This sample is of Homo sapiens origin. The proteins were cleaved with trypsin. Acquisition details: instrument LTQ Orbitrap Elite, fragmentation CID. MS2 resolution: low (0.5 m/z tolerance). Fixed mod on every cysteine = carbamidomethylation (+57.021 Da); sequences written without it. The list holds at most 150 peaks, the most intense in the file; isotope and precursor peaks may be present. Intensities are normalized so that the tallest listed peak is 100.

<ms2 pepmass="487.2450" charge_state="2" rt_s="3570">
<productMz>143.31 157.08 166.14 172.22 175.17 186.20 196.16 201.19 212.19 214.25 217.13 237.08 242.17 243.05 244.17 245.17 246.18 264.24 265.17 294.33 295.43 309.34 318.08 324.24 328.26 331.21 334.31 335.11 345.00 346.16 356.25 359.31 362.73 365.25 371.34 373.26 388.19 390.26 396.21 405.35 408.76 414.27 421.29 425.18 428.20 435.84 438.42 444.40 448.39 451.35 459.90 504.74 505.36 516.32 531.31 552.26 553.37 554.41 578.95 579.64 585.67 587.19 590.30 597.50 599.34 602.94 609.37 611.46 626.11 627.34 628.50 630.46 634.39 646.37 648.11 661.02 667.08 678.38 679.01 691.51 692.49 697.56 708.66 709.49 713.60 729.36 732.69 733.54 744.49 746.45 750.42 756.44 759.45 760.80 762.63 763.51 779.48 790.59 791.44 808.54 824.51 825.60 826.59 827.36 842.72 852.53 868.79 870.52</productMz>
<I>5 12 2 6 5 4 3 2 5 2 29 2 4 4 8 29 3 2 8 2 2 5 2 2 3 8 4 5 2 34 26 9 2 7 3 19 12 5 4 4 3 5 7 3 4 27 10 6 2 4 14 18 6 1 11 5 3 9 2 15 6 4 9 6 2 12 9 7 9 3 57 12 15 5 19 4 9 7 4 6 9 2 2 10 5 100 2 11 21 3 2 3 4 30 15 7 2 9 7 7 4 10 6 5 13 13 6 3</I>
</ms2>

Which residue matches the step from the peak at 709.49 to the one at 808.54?
For a gap of 99.05, the match is valine (V), with residue mass 99.07.

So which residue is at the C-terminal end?
Phenylalanine (F)

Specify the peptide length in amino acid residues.
It contains 8 residues.

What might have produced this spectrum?
MLTPEHVF
Certainty: 99%

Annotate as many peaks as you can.
y1 at 166.14, a2 at 217.13, b2 at 245.17, y2 at 265.17, b3-H2O at 328.26, b3 at 346.16, y4 at 531.31, y5 at 628.50, b6 at 709.49, y6 at 729.36, b7 at 808.54, y7-H2O at 824.51

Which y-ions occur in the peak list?
y1, y2, y4, y5 and y6.

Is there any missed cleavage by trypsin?
Missed sites: 0.

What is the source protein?
Complement C1s subcomponent (C1S, P09871), residues 502 to 509.